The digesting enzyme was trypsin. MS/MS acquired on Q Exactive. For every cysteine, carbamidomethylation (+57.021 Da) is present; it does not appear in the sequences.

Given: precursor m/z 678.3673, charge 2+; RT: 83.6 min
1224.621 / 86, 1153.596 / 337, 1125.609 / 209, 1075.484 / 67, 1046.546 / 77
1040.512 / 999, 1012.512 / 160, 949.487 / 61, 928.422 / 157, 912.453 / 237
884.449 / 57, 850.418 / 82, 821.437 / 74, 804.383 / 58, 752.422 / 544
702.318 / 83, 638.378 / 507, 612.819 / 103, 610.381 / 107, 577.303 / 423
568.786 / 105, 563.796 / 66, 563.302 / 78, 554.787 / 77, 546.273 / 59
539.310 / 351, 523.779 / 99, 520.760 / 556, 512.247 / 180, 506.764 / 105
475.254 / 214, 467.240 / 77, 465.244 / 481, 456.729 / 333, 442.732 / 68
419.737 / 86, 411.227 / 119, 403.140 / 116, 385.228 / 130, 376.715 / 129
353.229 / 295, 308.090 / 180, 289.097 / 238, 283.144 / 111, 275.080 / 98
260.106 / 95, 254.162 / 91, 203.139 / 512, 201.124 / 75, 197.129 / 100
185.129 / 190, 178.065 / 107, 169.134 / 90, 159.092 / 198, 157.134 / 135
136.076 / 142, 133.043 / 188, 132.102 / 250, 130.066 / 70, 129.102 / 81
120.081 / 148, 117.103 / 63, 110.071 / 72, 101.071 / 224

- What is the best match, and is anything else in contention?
  RPVWVNCQLAL
Assignment confidence: confident, 99%
Other candidates: n/a

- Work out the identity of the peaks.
  - Q immonium, 101.071
- y1, 132.102
- C(cam) immonium, 133.043
- W immonium, 159.092
- PV-CO internal, 169.134
- y2-H2O, 185.129
- PV internal, 197.129
- y2, 203.139
- b2, 254.162
- NC internal, 275.080
- CQ internal, 289.097
- b3, 353.229
- b6²⁺, 376.715
- NCQ internal, 403.140
- b7²⁺, 456.729
- b8-NH3²⁺, 512.247
- b8²⁺, 520.760
- b4, 539.310
- b9-NH3²⁺, 568.786
- b9²⁺, 577.303
- a5, 610.381
- b10²⁺, 612.819
- b5, 638.378
- b6, 752.422
- b7, 912.453
- a8, 1012.512
- b8, 1040.512
- b9, 1153.596

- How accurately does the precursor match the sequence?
  The expected m/z is 678.3663, making the error +1.5 ppm.

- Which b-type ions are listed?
  b2, b3, b4, b5, b6, b7, b8, b9 and b10.

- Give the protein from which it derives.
  Putative vitellogenin-2 (A0A4D5RGL4, Ixodes scapularis), residues 450 to 460 (not unique: other genes encoding it, 2).

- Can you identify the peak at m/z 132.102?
  That's y1 at m/z 132.102, in other words the last residue (L), charge 1+.